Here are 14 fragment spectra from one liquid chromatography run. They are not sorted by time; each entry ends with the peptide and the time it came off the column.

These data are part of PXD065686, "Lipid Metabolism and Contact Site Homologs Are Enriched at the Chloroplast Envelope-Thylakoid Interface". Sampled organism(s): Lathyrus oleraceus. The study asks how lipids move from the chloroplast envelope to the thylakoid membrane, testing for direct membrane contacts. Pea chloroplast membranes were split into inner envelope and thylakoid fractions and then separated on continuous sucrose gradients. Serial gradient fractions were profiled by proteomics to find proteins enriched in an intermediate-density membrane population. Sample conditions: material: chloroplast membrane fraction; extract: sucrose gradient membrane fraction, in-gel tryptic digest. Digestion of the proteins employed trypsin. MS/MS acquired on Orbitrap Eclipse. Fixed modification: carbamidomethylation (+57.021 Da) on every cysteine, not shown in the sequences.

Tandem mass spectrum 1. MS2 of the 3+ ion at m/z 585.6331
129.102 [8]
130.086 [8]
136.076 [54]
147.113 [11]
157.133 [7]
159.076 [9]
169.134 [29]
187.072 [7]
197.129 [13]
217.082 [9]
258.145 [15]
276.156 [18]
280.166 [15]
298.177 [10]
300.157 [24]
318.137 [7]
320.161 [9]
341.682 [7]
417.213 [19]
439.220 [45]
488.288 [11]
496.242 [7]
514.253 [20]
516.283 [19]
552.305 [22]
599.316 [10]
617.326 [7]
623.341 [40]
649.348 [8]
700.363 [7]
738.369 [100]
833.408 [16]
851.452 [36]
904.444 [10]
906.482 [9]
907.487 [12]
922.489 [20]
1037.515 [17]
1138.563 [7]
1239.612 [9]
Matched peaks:
ion	m/z
y6	738.369
imm. Y	136.076
y3	439.220
y5	623.341
y7	851.452
int. PV-CO	169.134
int. DAL	300.157
y4	552.305
int. PVTTD	514.253
y8	922.489
b5	516.283
b4	417.213
y2	276.156
y9	1037.515
b8	833.408
y2-H2O	258.145
int. PVT-H2O	280.166
int. PV	197.129
a5	488.288
y1	147.113
int. PVT	298.177
b9	904.444
b6-H2O	599.316
b3	320.161
y11	1239.612
int. TD	217.082
int. DA-CO	159.076
a2	129.102
y1-NH3	130.086
y10	1138.563
b7-H2O	700.363
int. DA	187.072
b6	617.326
Assignment: VGYPVTTDALDALYEK
Certainty: 99%
RT: 86.9 min

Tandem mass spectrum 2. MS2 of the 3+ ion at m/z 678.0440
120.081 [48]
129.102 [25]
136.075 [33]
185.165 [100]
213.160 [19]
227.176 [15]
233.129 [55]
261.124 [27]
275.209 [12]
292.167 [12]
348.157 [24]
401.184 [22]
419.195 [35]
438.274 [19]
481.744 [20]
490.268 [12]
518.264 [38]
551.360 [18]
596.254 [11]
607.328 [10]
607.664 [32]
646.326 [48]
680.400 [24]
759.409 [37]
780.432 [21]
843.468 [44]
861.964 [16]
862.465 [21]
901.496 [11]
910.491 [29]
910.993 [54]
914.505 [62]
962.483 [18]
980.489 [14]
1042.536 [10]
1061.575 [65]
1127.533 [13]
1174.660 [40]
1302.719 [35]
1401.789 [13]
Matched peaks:
ion	m/z
a2	185.165
y8	1061.575
y7	914.505
int. PY-CO	233.129
y15++ iso1	910.993
imm. F	120.081
int. PYSAVQ	646.326
y6	843.468
y9	1174.660
int. PYSAV	518.264
int. PYSA	419.195
y10	1302.719
imm. Y	136.075
y15++	910.491
int. PY	261.124
y1-H2O	129.102
int. PYS	348.157
y5	680.400
y13++	780.432
y14++ iso1	862.465
b2	213.160
y3	438.274
y4	551.360
y14++	861.964
y11	1401.789
int. YK	292.167
y2	275.209
y15+++	607.328
Assignment: VIPYSAVQLFAYEIYKK
Certainty: 99%
RT: 102.0 min

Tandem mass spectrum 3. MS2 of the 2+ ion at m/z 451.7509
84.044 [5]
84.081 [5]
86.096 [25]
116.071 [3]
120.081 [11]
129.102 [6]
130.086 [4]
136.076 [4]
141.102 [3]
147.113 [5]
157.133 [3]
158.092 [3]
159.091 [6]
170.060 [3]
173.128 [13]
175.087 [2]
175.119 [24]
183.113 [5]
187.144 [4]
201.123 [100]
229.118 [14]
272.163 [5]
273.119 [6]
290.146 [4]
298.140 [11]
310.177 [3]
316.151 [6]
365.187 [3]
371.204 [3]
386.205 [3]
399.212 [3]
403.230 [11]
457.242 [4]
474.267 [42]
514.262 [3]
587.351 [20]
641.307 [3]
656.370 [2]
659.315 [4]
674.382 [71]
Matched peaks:
ion	m/z
a2	201.123
y6	674.382
y4	474.267
imm. L/I	86.096
y1	175.119
y5	587.351
b2	229.118
b3-H2O	298.140
y3	403.230
b3	316.151
y2-NH3	273.119
int. SLA	272.163
y4-NH3	457.242
y2	290.146
y3-NH3	386.205
y1-NH3	158.092
y6-H2O	656.370
Assignment: DLSLAIDR
Certainty: 99%
RT: 58.5 min

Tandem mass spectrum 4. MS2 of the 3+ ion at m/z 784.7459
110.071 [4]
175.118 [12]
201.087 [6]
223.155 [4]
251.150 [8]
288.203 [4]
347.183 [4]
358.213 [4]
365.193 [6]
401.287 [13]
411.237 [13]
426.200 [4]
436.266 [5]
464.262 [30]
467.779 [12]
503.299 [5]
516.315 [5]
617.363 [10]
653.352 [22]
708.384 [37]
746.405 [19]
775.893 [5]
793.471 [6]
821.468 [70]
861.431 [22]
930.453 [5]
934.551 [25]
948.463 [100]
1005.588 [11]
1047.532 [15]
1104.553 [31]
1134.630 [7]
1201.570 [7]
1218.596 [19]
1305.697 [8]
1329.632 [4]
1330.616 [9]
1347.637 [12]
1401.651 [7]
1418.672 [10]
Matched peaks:
ion	m/z
y8	948.463
b7	821.468
b6	708.384
y10	1104.553
b4	464.262
b8	934.551
y7	861.431
b12++	653.352
y11	1218.596
y6	746.405
y9	1047.532
y3	401.287
b7++	411.237
y1	175.118
b8++	467.779
y12	1347.637
b9	1005.588
y13	1418.672
y5	617.363
y12-NH3	1330.616
b2	251.150
b12	1305.697
y13-NH3	1401.651
y11-NH3	1201.570
b10	1134.630
b3	365.193
a7	793.471
int. AE	201.087
b9++	503.299
y8-H2O	930.453
a4	436.266
y4	516.315
imm. H	110.071
y12-H2O	1329.632
y2	288.203
a2	223.155
int. PFI	358.213
b3-H2O	347.183
Assignment: HLNVPFIIAENGVSDETDLIR
Certainty: 99%
RT: 95.2 min

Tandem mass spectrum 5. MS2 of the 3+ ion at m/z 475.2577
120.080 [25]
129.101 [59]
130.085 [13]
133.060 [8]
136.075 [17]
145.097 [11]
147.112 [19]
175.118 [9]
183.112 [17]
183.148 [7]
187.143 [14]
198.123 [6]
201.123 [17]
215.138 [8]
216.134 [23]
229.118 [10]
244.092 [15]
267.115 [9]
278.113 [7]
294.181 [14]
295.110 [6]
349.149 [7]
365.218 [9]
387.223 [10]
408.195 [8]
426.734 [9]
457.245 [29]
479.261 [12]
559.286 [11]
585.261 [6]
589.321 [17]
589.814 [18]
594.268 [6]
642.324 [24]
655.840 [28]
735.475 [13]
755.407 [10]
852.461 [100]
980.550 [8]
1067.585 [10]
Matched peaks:
ion	m/z
y7	852.461
y1-H2O	129.101
y11++	655.840
imm. F	120.080
y5	642.324
int. SK	216.134
y1	147.112
y10-NH3++	589.814
y10-H2O++	589.321
a2	201.123
y3++	183.112
imm. Y	136.075
int. DQ	244.092
y2	294.181
y1-NH3	130.085
y4	479.261
int. PIYNA	559.286
y9	1067.585
y6	755.407
b2	229.118
y3	365.218
y7++	426.734
y8	980.550
int. YN	278.113
int. YNA	349.149
int. SK-H2O	198.123
Assignment: LDQSKPIYNAFK
Certainty: 99%
RT: 44.0 min

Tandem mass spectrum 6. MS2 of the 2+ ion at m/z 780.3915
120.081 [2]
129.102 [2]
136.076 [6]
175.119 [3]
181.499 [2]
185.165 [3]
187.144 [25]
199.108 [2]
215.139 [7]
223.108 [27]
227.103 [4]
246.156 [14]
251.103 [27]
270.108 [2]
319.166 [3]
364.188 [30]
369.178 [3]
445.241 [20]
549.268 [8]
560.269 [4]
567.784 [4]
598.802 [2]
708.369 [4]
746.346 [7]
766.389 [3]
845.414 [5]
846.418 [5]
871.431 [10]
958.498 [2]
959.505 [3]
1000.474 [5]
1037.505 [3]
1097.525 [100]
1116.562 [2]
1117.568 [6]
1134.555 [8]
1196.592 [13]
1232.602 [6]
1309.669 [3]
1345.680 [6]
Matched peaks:
ion	m/z
y9	1097.525
b3	364.188
a2	223.108
b2	251.103
b4-H2O	445.241
y2	246.156
y10	1196.592
y7	871.431
y9++	549.268
imm. Y	136.076
y8	1000.474
int. PE	227.103
y6	708.369
y1	175.119
y11	1309.669
imm. F	120.081
y10++	598.802
int. PE-CO	199.108
Assignment: SYIVPEYSFLDAR
Certainty: 99%
Likely also present: TILDGTLVWDPSNK [z=2] - b2 215.139, y5 560.269, y6 746.346, y7 845.414, y8 958.498, y10 1116.562
RT: 87.2 min

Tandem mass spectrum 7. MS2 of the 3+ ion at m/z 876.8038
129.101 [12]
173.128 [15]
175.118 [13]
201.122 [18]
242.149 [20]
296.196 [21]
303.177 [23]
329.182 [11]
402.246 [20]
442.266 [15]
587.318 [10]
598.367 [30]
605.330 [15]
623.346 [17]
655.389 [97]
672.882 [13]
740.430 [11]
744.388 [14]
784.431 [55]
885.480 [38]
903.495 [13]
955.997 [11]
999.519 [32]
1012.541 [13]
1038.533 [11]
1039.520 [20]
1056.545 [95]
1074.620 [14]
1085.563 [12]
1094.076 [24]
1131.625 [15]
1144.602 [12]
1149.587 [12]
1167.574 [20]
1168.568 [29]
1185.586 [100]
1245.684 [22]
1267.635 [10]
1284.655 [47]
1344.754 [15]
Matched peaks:
ion	m/z
y11	1185.586
y6	655.389
y10	1056.545
y7	784.431
y12	1284.655
y8	885.480
y9	999.519
y5	598.367
y11-NH3	1168.568
y20++	1094.076
y2	303.177
b11	1245.684
b3-H2O	296.196
y3	402.246
int. IQ	242.149
y10-NH3	1039.520
y11-H2O	1167.574
b2	201.122
b11++	623.346
a2	173.128
b12	1344.754
b4	442.266
b5	605.330
b9	1074.620
y19++	1012.541
b12++	672.882
y1	175.118
y21-NH3++	1149.587
y20-NH3++	1085.563
int. SIQ	329.182
y10-H2O	1038.533
y18++	955.997
b5-H2O	587.318
y12-NH3	1267.635
Assignment: LSIQYLDKLGNVVEGNTEGPVVQR
Certainty: 99%
RT: 88.2 min

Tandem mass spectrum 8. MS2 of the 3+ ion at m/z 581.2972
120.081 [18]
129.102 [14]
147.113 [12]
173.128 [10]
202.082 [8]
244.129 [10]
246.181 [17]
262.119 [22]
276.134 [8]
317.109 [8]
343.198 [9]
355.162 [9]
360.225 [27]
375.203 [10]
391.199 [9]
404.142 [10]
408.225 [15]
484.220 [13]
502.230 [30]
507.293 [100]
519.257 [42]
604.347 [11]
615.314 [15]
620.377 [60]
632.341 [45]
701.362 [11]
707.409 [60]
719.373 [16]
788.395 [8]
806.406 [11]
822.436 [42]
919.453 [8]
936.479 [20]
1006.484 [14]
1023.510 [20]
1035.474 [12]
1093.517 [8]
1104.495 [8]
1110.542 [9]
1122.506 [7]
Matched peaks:
ion	m/z
y4	507.293
y6	707.409
y5	620.377
b5	632.341
y7	822.436
b4	519.257
b4-NH3	502.230
y3	360.225
int. FN	262.119
y9	1023.510
y8	936.479
imm. F	120.081
y2	246.181
b6	719.373
b5-NH3	615.314
y1-H2O	129.102
y9-NH3	1006.484
b9	1035.474
y1	147.113
b6-H2O	701.362
a5	604.347
b7	806.406
b2	244.129
int. LFN	375.203
int. SSND	404.142
y10	1110.542
y3-NH3	343.198
b3	391.199
y8-NH3	919.453
b10-H2O	1104.495
int. FQ	276.134
b7-H2O	788.395
int. SND	317.109
int. SN	202.082
y10-NH3	1093.517
b10	1122.506
Assignment: KDFQLSSNDSLFNVK
Certainty: 99%
RT: 70.3 min

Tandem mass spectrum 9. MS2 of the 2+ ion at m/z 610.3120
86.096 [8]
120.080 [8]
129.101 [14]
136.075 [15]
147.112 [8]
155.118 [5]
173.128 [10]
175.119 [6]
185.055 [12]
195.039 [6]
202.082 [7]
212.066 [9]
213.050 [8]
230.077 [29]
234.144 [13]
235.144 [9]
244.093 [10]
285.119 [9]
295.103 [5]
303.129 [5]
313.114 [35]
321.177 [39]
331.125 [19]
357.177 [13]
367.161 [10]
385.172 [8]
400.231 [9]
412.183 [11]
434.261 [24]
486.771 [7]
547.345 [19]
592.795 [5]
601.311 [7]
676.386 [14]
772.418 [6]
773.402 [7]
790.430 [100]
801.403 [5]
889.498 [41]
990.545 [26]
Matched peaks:
ion	m/z
y7	790.430
y8	889.498
y3	321.177
b3-H2O	313.114
b2	230.077
y9	990.545
y4	434.261
b3	331.125
y5	547.345
y6	676.386
y1-H2O	129.101
int. NEL	357.177
y2	234.144
b4-H2O	412.183
int. NE	244.093
b2-H2O	212.066
y1	147.112
b2-NH3	213.050
imm. L/I	86.096
y7-NH3	773.402
parent-H2O++	601.311
a2	202.082
y9-H2O++	486.771
y7-H2O	772.418
a3	303.129
Assignment: DNTVNELLSSK
Certainty: 99%
RT: 59.5 min

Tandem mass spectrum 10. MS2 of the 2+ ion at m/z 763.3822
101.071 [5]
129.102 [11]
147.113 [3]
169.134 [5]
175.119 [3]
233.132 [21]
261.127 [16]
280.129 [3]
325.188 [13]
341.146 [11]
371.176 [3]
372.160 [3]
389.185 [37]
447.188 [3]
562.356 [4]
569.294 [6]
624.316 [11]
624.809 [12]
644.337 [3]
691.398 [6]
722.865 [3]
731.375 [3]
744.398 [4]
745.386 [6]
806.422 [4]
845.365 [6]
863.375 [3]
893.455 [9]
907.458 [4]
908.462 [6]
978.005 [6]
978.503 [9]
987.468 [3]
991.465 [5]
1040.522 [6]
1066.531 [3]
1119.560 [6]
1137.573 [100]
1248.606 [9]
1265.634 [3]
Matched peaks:
ion	m/z
y10	1137.573
b3	389.185
a2	233.132
b2	261.127
b3-CH4SO	325.188
y11-NH3++	624.809
y11-H2O++	624.316
y1-H2O	129.102
y8	893.455
y11-NH3	1248.606
y6	691.398
y10-H2O	1119.560
y10++	569.294
y9	1040.522
imm. Q	101.071
y5	562.356
y7	806.422
y11	1265.634
y1	147.113
int. PFSD	447.188
b3-NH3	372.160
b3-H2O	371.176
Assignment: M(+15.99)LQPFSDESSIKK
Certainty: 99%
RT: 37.5 min

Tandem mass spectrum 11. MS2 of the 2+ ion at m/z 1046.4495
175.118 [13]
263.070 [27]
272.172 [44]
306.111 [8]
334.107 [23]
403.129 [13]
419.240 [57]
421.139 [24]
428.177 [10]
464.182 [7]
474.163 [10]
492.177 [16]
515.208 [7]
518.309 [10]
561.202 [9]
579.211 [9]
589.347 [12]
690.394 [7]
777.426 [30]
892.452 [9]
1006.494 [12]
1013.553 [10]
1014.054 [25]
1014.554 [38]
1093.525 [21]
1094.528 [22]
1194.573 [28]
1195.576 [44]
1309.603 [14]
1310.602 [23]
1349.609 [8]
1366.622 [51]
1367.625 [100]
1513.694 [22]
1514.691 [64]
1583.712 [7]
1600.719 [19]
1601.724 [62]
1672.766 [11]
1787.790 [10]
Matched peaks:
ion	m/z
y3	419.240
y13	1366.622
y2	272.172
y7	777.426
y11	1194.573
int. M(+15.99)D	263.070
b4	421.139
int. AM(+15.99)D	334.107
y10 iso1	1094.528
y14	1513.694
y10	1093.525
y15	1600.719
b5	492.177
y12	1309.603
b4-H2O	403.129
y1	175.118
y5	589.347
y9	1006.494
y4	518.309
b5-CH4SO	428.177
b5-H2O	474.163
y8	892.452
b6	579.211
b6-H2O	561.202
y13-NH3	1349.609
b3	306.111
y15-NH3	1583.712
b6-CH4SO	515.208
a5	464.182
y6	690.394
Assignment: SAM(+15.99)DASFGDTSNDSTAVFPR
Certainty: 99%
RT: 63.9 min

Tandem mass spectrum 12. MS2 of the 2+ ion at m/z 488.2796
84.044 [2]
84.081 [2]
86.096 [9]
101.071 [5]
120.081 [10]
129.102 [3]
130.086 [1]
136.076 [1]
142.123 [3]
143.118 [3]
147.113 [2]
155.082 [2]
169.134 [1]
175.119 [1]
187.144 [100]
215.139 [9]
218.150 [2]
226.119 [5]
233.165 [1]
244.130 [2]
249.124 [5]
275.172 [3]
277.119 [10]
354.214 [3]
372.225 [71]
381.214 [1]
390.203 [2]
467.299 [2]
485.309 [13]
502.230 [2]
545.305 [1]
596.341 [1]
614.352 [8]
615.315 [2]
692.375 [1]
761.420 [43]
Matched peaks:
ion	m/z
a2	187.144
y4	372.225
y7	761.420
y5	485.309
imm. F	120.081
int. FE	277.119
b2	215.139
imm. L/I	86.096
y6	614.352
int. PGA	226.119
int. FE-CO	249.124
y1-H2O	129.102
y4-H2O	354.214
y3	275.172
y1	147.113
imm. E-H2O	84.044
y2	218.150
int. IFE	390.203
imm. K-NH3	84.081
int. PG	155.082
y1-NH3	130.086
y7++	381.214
y6-H2O	596.341
Assignment: TIFEIPGAK
Certainty: 99%
RT: 66.5 min

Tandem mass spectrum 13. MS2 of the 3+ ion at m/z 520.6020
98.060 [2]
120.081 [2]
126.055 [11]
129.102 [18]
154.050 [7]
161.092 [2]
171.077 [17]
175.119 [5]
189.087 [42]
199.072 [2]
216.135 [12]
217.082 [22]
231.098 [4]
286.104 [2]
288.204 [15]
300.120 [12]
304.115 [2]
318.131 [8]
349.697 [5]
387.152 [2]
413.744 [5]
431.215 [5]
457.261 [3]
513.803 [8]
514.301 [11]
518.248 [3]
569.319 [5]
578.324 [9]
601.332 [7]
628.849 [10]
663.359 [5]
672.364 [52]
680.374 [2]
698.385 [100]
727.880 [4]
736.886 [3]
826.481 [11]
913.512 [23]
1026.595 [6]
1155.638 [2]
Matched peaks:
ion	m/z
y6	698.385
y12++	672.364
a2	189.087
y8	913.512
b2	217.082
y2	288.204
int. SK	216.135
int. EST-H2O	300.120
y4	514.301
y7	826.481
y11++	628.849
y10++	578.324
y9++	513.803
int. EST	318.131
y5	601.332
y9	1026.595
y7++	413.744
y1	175.119
y6++	349.697
y10-H2O++	569.319
int. STEL	431.215
y12-H2O++	663.359
int. TE	231.098
y13-H2O++	727.880
y13++	736.886
y8++	457.261
y6-H2O	680.374
b2-H2O	199.072
y10	1155.638
b3	304.115
b4-H2O	387.152
b3-H2O	286.104
Assignment: SESTELSKPSPEIR
Certainty: 99%
RT: 27.8 min

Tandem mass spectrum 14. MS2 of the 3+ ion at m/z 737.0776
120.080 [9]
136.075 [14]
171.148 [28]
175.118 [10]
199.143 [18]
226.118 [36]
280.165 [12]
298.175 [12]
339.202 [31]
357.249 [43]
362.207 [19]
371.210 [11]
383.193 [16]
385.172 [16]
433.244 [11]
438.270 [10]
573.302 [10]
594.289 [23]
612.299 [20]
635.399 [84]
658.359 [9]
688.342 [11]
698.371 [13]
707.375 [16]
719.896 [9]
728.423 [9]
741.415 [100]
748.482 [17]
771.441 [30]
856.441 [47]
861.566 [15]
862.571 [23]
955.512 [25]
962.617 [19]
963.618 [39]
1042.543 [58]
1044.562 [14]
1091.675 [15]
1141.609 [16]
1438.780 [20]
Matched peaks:
ion	m/z
y7	741.415
y10	1042.543
y8	856.441
y3	357.249
int. PQ	226.118
int. PQI	339.202
b7	771.441
a2	171.148
y14	1438.780
b3	362.207
b2	199.143
int. DPTA	385.172
y11	1141.609
imm. Y	136.075
int. IPS	298.175
int. IPS-H2O	280.165
y7++	371.210
b4	433.244
y14++	719.896
b6	658.359
Assignment: VVYAPQIPSLVSVDPTADPLK
Certainty: 99%
RT: 100.6 min